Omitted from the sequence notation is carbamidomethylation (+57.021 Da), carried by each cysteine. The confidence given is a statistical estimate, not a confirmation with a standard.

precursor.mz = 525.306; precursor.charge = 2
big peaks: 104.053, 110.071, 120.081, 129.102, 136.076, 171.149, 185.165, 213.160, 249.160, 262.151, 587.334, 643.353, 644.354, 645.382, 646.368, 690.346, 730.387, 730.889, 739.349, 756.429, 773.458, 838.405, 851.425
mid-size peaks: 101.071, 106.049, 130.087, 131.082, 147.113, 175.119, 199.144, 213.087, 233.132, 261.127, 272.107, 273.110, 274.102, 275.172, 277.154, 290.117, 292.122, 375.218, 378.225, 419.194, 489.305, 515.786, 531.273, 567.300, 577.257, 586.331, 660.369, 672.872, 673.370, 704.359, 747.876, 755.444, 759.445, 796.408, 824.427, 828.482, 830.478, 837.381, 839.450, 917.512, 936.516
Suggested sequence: LYQGVTLGAK
How sure: firm
Monoisotopic mass: 1048.5917 Da
Intensity explained: 28%
Backbone bonds with an ion: 5 of 9
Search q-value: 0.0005
Residues the ladder does not order: Q3-V5, T6-L7, G8-A9
Assignments: 136.076 immonium Y | 249.160 a2 | 773.458 y8 | 129.102 y1-H2O | 756.429 y8-NH3 | 101.071 immonium Q | 936.516 y9 | 147.113 y1 | 378.225 y8-H2O 2+ | 489.305 y5 | 275.172 y3 | 277.154 b2 | 755.444 y8-H2O | 130.087 y1-NH3

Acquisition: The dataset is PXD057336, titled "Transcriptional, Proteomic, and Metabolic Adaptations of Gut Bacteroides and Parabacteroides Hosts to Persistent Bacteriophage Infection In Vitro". Cleavage enzyme: trypsin. For these measurements the instrument was Orbitrap Exploris 480 and fragmentation was done by HCD.